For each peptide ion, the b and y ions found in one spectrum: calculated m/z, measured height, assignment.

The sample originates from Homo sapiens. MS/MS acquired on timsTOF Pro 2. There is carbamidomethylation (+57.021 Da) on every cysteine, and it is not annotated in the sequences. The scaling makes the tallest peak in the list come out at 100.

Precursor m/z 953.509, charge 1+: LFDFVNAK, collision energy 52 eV
332.193 <7%> "y3"
376.187 <65%> "b3"
431.261 <97%> "y4"
523.255 <100%> "b4"
578.330 <67%> "y5"
693.357 <71%> "y6"
736.366 <32%> "b6"
807.404 <54%> "b7"
840.425 <22%> "y7"

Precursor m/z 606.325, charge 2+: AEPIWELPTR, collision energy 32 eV
373.219 <21%> "y3"
486.303 <29%> "y4"
597.303 <13%> "b5"
615.346 <28%> "y5"
801.425 <100%> "y6"
914.509 <15%> "y7"
1011.562 <14%> "y8"

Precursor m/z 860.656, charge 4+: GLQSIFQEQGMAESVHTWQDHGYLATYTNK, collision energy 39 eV
261.156 <65%> "y2"
299.171 <77%> "b3"
362.203 <42%> "y3"
386.203 <100%> "b4"
499.287 <60%> "b5"
525.267 <33%> "y4"
584.293 <41%> "y10²⁺"
626.314 <37%> "y5"
641.807 <48%> "y11²⁺"
646.356 <40%> "b6"
697.352 <69%> "y6"
705.836 <83%> "y12²⁺"
774.414 <30%> "b7"
810.436 <44%> "y7"
849.400 <52%> "y14²⁺"
903.457 <27%> "b8"
917.929 <51%> "y15²⁺"
967.463 <45%> "y16²⁺"
973.499 <42%> "y8"
1010.979 <32%> "y17²⁺"
1015.475 <19%> "b18²⁺"
1030.520 <9%> "y9"
1031.516 <25%> "b9"
1075.500 <60%> "y18²⁺"
1079.505 <54%> "b19²⁺"
1088.537 <21%> "b10"
1111.019 <91%> "y19²⁺"
1167.579 <39%> "y10"
1176.539 <41%> "y20²⁺"
1205.050 <76%> "y21²⁺"
1205.548 <54%> "b21²⁺"
1269.079 <66%> "y22²⁺"
1282.606 <22%> "y11"
1333.601 <67%> "y23²⁺"
1397.630 <30%> "y24²⁺"
1471.164 <7%> "y25²⁺"

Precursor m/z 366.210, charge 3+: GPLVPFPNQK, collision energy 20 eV
268.166 <41%> "b3"
365.698 <51%> "y6²⁺"
367.234 <33%> "b4"
415.232 <100%> "y7²⁺"
464.287 <32%> "b5"
730.388 <64%> "y6"
822.451 <15%> "b8"
829.457 <26%> "y7"

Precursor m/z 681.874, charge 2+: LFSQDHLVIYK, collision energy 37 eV
261.160 <56%> "b2"
310.176 <28%> "y2"
348.192 <91%> "b3"
423.260 <100%> "y3"
476.250 <48%> "b4"
522.329 <45%> "y4"
728.336 <76%> "b6"
772.472 <45%> "y6"
841.420 <63%> "b7"
887.499 <51%> "y7"
940.489 <87%> "b8"
1015.557 <30%> "y8"
1053.573 <67%> "b9"
1102.589 <63%> "y9"

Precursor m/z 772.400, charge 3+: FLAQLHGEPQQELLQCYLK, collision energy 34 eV
261.160 <51%> "b2"
561.291 <61%> "b10²⁺"
573.340 <40%> "b5"
583.291 <36%> "y4"
597.813 <73%> "y9²⁺"
689.841 <70%> "b12²⁺"
710.369 <49%> "y11²⁺"
710.398 <48%> "b6"
711.349 <100%> "y5"
824.433 <60%> "y6"
871.930 <68%> "y14²⁺"
896.462 <61%> "b8"
937.518 <34%> "y7"
992.501 <53%> "y16²⁺"
1028.020 <62%> "y17²⁺"
1028.501 <12%> "b17²⁺"
1066.560 <43%> "y8"
1085.043 <89%> "b18²⁺"
1121.574 <36%> "b10"
1249.632 <30%> "b11"
1322.677 <6%> "y10"
1419.730 <47%> "y11"